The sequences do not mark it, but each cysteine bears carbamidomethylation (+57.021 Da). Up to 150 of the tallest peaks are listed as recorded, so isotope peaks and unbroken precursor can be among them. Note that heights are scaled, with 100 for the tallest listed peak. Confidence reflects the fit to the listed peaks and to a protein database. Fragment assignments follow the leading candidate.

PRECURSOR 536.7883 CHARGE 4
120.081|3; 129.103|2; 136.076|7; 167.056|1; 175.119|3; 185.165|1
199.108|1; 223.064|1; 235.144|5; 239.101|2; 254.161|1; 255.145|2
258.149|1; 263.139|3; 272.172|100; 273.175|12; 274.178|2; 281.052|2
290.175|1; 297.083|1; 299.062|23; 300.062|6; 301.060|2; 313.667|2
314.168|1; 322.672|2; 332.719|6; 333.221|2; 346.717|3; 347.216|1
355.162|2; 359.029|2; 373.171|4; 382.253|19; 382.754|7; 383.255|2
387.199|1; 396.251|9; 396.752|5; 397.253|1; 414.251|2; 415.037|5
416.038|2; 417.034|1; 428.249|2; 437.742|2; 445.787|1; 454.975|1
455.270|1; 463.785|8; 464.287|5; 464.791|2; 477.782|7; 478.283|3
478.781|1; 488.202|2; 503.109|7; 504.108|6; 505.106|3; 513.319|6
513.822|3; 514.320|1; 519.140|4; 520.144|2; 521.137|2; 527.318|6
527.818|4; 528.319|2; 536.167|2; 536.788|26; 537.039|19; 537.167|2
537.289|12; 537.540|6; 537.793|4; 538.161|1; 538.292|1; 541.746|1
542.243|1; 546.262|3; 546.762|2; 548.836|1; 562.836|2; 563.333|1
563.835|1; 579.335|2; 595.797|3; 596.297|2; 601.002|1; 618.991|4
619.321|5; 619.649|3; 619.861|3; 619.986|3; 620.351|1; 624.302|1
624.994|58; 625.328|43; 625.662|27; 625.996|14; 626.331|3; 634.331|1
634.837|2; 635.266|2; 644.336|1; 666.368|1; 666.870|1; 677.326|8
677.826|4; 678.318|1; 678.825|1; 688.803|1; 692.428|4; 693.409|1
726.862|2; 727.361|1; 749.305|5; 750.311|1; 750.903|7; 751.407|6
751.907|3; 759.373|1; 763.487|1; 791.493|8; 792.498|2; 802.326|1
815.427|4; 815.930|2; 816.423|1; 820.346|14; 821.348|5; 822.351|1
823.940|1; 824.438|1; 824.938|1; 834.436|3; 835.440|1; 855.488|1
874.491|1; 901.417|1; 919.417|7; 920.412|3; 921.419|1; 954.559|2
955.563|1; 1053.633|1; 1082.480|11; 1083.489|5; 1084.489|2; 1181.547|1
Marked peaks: y1 +R (175.119); y2 +P (272.172); y3 +D (387.199); y4^2+ +K (258.149); y5 +E (644.336); y5^2+ (322.672); y6 +D (759.373); y9^2+ +ANF (546.262); y10^2+ +V (595.797); y11^2+ +Y (677.326); y12^2+ +V (726.862); y16^3+ (666.368); b4 (579.335); b4^2+ (290.175); b5 +L (692.428); b5^2+ (346.717); b6 +V (791.493); b6^2+ (396.251); b7 +Y (954.559); b7^2+ (477.782); b8 +V (1053.633); b8^2+ (527.318); b9^2+ +A (562.836); b10^2+ +N (619.861); b12^2+ +FD (750.903); b13^2+ +E (815.427); b15^3+ +KD (624.994); y2-H2O (254.161); y2-NH3 (255.145); y5-H2O^2+ (313.667); prec^4+ (536.788); int(VY-CO) (235.144); int(VY) (263.139); int(DEK-H2O) (355.162); int(DEK) (373.171); int(DEKD) (488.202); immonium F (120.081); immonium Y (136.076); y2 M+1 (273.175); y2 M+2 (274.178); y5-H2O^2+ M+1 (314.168); b5^2+ M+1 (347.216); b6^2+ M+1 (396.752); b6^2+ M+2 (397.253); b7^2+ M+1 (478.283); b7^2+ M+2 (478.781); b8^2+ M+1 (527.818); b8^2+ M+2 (528.319); prec^4+ M+1 (537.039); prec^4+ M+2 (537.289); prec^4+ M+3 (537.540); y9^2+ M+1 (546.762); b9^2+ M+1 (563.333); b9^2+ M+2 (563.835); y10^2+ M+1 (596.297); b15^3+ M+1 (625.328); b15^3+ M+2 (625.662); b15^3+ M+3 (625.996); y11^2+ M+1 (677.826); y12^2+ M+1 (727.361); b12^2+ M+1 (751.407); b12^2+ M+2 (751.907); b6 M+1 (792.498); b13^2+ M+1 (815.930); b7 M+1 (955.563)
Interpretation: FRKFLVYVANFDEKDPR
Est. probability: 0.99
Competing matches: n/a
Calculated mass: 2143.1215 Da | Backbone bonds with an ion: 14 of 16 | Observed mass: 2143.124 Da | Residues whose order the peaks leave open: R2-F4

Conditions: Material from Homo sapiens was analysed. Digestion was done with trypsin. Acquired with HCD fragmentation.